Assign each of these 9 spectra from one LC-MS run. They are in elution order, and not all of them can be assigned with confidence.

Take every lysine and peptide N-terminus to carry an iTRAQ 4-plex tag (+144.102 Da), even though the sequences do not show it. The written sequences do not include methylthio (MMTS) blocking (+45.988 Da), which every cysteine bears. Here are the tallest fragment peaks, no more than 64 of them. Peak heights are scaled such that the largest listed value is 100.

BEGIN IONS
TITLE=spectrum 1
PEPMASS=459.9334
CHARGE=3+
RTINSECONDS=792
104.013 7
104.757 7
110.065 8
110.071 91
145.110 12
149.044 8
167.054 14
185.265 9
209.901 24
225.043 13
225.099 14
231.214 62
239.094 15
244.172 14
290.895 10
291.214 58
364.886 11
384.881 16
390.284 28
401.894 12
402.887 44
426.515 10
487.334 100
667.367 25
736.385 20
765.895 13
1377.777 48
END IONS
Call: HSIGQSHPVK
Certainty: 60%
Other contenders: HSLGQSHPVK 15%
The I/L forms fit the peaks equally well.
Peaks accounted for, assuming the first:
* 110.071 = imm(H)
* 145.110 = cleaved tag
* 225.099 = int(SH)
* 244.172 = y3^2
* 291.214 = y1
* 390.284 = y2
* 487.334 = y3
* 667.367 = b5
* 736.385 = b6-18
* 1377.777 = parent

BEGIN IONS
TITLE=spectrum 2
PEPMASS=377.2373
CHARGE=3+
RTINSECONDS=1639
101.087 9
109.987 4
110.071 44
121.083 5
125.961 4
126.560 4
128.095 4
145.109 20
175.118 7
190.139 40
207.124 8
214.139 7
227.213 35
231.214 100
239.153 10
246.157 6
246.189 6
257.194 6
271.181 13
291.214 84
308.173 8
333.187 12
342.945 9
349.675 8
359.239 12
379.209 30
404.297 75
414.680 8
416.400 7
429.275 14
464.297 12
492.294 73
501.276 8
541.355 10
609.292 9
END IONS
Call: YAIPHLK
Certainty: 80%
Other contenders: -
Peaks accounted for:
* 110.071 = imm(H)
* 145.109 = cleaved tag
* 271.181 = y3^2
* 291.214 = y1
* 308.173 = b1
* 379.209 = b2
* 404.297 = y2
* 464.297 = a3
* 492.294 = b3
* 541.355 = y3

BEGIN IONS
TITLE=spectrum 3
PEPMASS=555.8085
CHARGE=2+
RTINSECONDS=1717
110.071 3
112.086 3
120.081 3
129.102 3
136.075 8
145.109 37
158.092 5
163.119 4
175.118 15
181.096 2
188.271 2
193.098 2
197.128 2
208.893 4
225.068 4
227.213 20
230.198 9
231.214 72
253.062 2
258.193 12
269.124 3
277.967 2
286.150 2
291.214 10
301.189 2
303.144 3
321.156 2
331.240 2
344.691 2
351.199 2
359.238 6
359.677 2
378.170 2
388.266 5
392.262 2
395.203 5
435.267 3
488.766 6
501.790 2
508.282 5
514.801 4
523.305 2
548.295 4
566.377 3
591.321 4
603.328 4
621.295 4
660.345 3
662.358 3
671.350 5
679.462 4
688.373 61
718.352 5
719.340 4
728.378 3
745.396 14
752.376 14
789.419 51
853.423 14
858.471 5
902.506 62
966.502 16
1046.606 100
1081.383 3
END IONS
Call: ITPM(+15.99)LGYR
Certainty: 75%
Other contenders: -
Peaks accounted for:
* 112.086 = imm(R-17)
* 136.075 = imm(Y)
* 145.109 = cleaved tag
* 158.092 = y1-17
* 175.118 = y1
* 230.198 = a1
* 258.193 = b1
* 321.156 = y2-17
* 331.240 = a2
* 359.238 = b2
* 378.170 = y3-17
* 395.203 = y3
* 508.282 = y4
* 591.321 = y5-64
* 603.328 = b4
* 688.373 = y6-64
* 752.376 = y6
* 789.419 = y7-64
* 853.423 = y7

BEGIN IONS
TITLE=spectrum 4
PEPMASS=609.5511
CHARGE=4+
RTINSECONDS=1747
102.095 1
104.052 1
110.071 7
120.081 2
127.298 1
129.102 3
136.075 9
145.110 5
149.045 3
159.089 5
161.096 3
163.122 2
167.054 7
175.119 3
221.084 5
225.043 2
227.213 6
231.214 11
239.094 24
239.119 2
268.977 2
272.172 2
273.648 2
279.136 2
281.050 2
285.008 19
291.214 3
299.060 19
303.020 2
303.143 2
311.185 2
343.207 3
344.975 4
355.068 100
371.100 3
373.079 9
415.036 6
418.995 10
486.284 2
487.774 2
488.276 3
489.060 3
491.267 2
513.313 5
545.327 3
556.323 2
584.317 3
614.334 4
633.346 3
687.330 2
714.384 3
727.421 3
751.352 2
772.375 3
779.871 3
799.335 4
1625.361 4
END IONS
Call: QVGFGATGTGTHDAGGYGGSGIAPR
Certainty: 90%
Other contenders: -
Peaks accounted for:
* 110.071 = imm(H)
* 120.081 = imm(F)
* 136.075 = imm(Y)
* 145.110 = cleaved tag
* 175.119 = y1
* 272.172 = y2
* 343.207 = y3
* 513.313 = y5
* 633.346 = b5
* 687.330 = b13^2
* 714.384 = y8
* 751.352 = b15^2
* 779.871 = b16^2

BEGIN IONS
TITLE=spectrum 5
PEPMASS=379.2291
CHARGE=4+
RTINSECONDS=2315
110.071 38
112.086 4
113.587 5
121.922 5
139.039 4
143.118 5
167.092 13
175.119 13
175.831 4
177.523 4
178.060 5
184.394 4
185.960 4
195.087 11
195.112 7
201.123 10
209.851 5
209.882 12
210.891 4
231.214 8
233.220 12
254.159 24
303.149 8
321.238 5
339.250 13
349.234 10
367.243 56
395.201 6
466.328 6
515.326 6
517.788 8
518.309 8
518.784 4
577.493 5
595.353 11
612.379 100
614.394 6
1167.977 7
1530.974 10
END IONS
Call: not identified

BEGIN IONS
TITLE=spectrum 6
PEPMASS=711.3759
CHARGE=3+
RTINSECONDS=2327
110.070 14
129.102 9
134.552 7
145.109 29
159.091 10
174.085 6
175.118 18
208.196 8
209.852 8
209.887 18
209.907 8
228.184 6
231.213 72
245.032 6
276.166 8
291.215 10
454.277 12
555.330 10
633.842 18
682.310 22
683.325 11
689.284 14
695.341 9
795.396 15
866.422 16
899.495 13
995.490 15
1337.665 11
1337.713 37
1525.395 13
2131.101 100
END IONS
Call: LTKFETEEALYESQR
Certainty: 45%
Other contenders: LTKFETEEAIYESQR 45%
The I/L forms fit the peaks equally well.
Peaks accounted for, assuming the first:
* 145.109 = cleaved tag
* 175.118 = y1
* 454.277 = b5^2
* 633.842 = b8^2
* 682.310 = y5
* 795.396 = y6
* 1337.713 = b9

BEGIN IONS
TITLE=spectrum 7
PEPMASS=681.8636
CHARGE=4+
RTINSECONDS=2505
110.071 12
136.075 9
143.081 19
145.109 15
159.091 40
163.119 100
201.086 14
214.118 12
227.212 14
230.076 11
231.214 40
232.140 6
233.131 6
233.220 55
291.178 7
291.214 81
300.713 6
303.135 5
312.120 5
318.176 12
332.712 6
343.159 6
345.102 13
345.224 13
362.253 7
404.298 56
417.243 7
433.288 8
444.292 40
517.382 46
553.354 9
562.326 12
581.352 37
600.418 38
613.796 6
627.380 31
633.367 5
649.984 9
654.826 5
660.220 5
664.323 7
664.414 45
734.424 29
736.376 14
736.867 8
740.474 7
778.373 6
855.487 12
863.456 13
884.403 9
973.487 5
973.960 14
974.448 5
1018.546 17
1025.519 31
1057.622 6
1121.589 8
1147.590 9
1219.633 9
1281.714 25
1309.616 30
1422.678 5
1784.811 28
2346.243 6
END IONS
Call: no reliable match

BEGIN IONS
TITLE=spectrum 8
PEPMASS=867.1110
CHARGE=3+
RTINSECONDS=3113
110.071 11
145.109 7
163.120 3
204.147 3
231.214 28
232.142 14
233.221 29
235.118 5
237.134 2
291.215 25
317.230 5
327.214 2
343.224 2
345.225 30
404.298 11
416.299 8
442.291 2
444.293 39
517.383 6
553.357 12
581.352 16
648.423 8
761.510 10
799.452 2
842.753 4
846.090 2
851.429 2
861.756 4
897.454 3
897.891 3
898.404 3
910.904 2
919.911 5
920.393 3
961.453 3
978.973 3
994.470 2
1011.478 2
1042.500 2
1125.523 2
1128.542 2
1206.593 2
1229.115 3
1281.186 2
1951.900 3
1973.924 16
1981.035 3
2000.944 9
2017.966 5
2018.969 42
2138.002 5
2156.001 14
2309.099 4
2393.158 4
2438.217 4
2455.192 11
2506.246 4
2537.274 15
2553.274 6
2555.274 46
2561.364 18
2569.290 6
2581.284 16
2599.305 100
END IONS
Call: not identified

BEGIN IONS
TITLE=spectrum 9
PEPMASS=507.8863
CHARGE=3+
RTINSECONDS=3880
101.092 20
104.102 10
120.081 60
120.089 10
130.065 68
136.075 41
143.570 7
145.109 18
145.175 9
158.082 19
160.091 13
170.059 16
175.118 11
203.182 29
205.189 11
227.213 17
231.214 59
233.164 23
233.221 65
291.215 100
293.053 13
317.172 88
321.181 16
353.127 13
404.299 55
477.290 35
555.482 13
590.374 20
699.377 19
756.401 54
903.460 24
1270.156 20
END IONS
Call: unidentified

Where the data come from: The study's record names Triticum aestivum and Triticum turgidum subsp. durum. Amylase/trypsin inhibitors (ATIs) were silenced in common wheat (Bobwhite, by RNAi) and durum wheat (Svevo, by CRISPR-Cas9 editing), and controls and silenced lines were compared by several LC-MS/MS quantitation approaches. In this iTRAQ dataset each durum or common wheat repetition combined the control cultivar (two channels) and one silenced line (two channels) in a 4-plex, fractionated into 12 high-pH fractions. Flour extracted with 50% 1-propanol/Tris/DTT (total extractable protein), acetone precipitation, trypsin digestion, iTRAQ 4-plex labelling, high-pH RP fractionation into 12 fractions, nanoLC on PepMap C18 with Q Exactive HF DDA. Conditions of this sample: material: wholemeal flour (grain); extract: total extractable protein (50% 1-propanol, Tris-HCl, DTT), tryptic peptides; itraq mix: control cultivar (114, 116) and ATI-silenced line (115, 117). The protease here was trypsin. Analysis was carried out on Q Exactive HF.